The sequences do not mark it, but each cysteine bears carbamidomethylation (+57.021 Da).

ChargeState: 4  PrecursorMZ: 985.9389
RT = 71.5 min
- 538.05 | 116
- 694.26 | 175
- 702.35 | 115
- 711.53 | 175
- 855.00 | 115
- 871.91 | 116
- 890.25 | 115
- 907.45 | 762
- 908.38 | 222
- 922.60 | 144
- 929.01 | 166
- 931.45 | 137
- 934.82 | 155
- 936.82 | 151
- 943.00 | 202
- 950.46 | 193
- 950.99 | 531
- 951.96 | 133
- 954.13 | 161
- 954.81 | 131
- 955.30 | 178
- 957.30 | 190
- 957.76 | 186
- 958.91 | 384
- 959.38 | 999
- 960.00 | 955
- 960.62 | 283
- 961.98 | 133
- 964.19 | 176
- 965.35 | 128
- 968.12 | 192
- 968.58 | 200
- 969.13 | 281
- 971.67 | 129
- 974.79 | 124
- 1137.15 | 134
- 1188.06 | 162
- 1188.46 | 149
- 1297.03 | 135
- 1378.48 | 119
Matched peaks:
- b(7)-NH3, 694.26
- y(5), 702.35
- b(7), 711.53
- b(9), 907.45
- b(9) 13C, 908.38
- y(8)-H2O, 957.30
- y(21) 2+, 1188.06
Rank 1: GAQQVNLPVPEGCTDPVAENFDPTARSDDGTCVYNF - low, 60%

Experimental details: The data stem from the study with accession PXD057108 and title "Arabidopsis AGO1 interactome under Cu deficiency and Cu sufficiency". The biological source of the sample is Arabidopsis thaliana. Experimental condition: strain: Col-0; material: seedlings; time: 12 days growth; extract: Strep-Tactin affinity purification of TST-AGO1 complexes. Peptides were produced with trypsin as the protease. Acquired on Orbitrap Fusion with CID. Fragment masses are of low resolution, good to about 0.5 m/z.